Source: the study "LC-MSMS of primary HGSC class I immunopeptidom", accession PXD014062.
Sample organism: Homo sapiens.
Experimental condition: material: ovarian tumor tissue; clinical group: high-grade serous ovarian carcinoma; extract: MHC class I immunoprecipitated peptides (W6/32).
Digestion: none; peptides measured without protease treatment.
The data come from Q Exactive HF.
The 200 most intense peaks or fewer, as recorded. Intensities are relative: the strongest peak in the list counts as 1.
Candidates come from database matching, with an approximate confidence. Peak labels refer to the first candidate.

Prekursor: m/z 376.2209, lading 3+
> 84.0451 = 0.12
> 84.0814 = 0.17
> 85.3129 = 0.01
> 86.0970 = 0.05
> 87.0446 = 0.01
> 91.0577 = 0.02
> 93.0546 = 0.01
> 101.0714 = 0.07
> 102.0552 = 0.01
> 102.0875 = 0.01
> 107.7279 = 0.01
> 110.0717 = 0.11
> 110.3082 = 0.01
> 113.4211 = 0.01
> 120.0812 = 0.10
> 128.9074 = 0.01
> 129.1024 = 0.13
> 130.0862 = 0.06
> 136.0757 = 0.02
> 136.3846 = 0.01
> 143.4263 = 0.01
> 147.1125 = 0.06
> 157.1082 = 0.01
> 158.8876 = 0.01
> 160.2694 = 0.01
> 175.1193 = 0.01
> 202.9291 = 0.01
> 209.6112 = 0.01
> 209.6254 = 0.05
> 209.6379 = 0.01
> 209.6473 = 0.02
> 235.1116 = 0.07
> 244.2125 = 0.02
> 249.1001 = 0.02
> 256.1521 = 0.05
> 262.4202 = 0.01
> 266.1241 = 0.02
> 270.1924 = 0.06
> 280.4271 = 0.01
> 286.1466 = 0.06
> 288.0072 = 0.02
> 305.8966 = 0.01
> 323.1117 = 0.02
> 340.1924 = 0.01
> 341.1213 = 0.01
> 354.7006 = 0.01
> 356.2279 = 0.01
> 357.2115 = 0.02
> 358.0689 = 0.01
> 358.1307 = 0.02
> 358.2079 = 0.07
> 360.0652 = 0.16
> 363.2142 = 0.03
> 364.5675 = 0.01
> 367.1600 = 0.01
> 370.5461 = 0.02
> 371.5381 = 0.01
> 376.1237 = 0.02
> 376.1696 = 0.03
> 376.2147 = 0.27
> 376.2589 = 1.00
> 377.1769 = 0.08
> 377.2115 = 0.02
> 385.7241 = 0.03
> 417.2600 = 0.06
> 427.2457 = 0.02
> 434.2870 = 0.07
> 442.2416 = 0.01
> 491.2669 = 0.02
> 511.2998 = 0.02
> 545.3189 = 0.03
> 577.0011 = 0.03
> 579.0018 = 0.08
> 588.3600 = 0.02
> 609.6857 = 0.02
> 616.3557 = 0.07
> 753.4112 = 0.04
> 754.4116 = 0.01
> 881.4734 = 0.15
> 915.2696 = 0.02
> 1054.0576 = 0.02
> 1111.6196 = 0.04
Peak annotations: 147.1125 is y1 +K | 511.2998 is y4 +HQV | 256.1521 is y4++ | 270.1924 is b2 +RL | 417.2600 is b3 +F | 545.3189 is b4 +Q | 616.3557 is b5 +A | 753.4112 is b6 +H | 881.4734 is b7 +Q | 129.1024 is y1-H2O | 130.0862 is y1-NH3 | 356.2279 is y3-H2O | 357.2115 is y3-NH3 | 588.3600 is a5 | 370.5461 is parent-NH3+++ | 84.0451 is immonium Q-NH3 | 84.0814 is immonium K-NH3 | 86.0970 is immonium L/I | 101.0714 is immonium Q | 110.0717 is immonium H | 120.0812 is immonium F | 754.4116 is b6 isotope
Call: RLFQAHQVK (secure)
Error: +0.1 ppm; Intensity explained: 34%; Cleavages seen: 7 of 8; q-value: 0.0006; Protein match: MRN complex-interacting protein (MRNIP, Q6NTE8); Residues whose order the peaks leave open: R1-L2